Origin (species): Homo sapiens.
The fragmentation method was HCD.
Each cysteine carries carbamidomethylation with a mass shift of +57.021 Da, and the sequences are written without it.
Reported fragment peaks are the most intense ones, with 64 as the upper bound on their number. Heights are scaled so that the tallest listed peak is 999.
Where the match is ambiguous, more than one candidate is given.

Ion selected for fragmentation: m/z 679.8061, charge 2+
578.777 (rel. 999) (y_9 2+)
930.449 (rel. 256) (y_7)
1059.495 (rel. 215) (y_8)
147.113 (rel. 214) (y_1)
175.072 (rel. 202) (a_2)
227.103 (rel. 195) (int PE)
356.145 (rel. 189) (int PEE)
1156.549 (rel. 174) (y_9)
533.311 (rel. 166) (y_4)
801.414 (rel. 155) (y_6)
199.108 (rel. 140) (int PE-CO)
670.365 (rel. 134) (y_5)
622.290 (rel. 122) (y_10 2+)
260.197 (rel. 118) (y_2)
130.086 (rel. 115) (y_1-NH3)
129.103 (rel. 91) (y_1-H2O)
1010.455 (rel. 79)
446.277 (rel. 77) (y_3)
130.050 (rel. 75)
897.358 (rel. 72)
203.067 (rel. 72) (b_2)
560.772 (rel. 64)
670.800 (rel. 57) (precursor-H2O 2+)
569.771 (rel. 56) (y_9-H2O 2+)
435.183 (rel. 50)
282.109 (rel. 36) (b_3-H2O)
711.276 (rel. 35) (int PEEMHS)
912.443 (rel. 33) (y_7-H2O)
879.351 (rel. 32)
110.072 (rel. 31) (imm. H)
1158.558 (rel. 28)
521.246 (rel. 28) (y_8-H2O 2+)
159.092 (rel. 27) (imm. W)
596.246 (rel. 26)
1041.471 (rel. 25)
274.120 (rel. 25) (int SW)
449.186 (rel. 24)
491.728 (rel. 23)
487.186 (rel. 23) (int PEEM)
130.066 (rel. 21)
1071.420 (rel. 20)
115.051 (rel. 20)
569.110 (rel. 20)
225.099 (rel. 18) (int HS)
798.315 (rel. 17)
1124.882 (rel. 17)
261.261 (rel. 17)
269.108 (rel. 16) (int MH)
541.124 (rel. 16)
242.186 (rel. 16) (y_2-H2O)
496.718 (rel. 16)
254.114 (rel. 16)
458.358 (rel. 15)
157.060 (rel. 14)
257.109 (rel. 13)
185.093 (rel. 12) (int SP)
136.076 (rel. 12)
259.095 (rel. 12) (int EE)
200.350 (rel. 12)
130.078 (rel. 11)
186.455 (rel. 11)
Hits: {"DSPEEMHSWIK": 0.99}
Elemental formula: C59H87N15O20S; Mass error: +0.3 ppm; Bonds covered: 10 of 10; Protein match: Pleckstrin homology domain-containing family A member 1 (PLEKHA1, Q9HB21); Location: 272-282; Observed mass: 1357.598 Da